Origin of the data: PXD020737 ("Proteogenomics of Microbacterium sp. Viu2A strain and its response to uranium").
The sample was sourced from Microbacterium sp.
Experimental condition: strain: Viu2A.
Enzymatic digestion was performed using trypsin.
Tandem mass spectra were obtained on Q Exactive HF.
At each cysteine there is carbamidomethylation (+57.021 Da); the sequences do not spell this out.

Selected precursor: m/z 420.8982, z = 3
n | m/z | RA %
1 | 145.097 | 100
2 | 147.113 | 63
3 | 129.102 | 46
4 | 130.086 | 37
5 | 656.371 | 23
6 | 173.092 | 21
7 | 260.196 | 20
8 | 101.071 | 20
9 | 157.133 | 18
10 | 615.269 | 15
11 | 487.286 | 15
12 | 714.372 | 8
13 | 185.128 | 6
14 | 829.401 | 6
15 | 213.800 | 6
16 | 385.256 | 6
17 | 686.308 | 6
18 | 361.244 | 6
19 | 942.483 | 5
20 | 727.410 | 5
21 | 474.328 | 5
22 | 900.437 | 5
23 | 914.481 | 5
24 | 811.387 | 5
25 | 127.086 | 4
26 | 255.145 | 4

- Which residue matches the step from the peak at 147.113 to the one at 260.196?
  Measured gap 113.083 versus residue mass 113.084: a match to leucine or isoleucine (L/I).

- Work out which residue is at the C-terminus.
  K, lysine.

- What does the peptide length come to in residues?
  11 residues in total.

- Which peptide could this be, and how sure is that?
  1. TADLRDDITLK (99%)

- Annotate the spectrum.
  a2: 145.097
y1: 147.113
y1-H2O: 129.102
y1-NH3: 130.086
b2: 173.092
y2: 260.196
y8^2+: 487.286
y3: 361.244
y4: 474.328
b8: 900.437

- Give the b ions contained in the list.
  b2 and b8.

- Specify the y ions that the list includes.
  y1, y2, y3, y4 and y8.

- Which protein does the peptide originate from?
  Glutamine synthetase (glnA, A0A2T7W6B0, Microbacterium testaceum), residues 191 to 201 (shared; other genes: 4).

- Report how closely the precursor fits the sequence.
  The error is +0.5 ppm, given a calculated m/z of 420.8980.